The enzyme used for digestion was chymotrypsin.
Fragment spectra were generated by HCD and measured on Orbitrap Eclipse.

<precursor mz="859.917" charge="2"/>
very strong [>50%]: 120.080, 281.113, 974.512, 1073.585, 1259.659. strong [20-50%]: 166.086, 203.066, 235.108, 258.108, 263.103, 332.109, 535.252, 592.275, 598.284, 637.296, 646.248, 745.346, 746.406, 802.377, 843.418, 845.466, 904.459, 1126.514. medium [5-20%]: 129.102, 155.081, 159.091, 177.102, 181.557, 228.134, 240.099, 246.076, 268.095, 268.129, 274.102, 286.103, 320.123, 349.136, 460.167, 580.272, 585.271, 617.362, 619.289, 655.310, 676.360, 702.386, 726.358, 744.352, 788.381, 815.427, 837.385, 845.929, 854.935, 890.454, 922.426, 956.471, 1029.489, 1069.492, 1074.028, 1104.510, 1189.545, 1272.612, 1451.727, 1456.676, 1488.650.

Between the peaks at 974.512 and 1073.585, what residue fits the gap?
Observed difference: 99.073. Matching residue: valine (V). Residue mass: 99.068.

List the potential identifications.
SDEQWVEVERTEVL
Probability: 99%

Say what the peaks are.
617.362	y5+
746.406	y6+
845.466	y7+
974.512	y8+
1073.585	y9+
1259.659	y10+
203.066	b2+
332.109	b3+
460.167	b4+
646.248	b5+
1488.650	b12+
159.091	Imm-W

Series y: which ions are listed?
y5, y6, y7, y8, y9 and y10.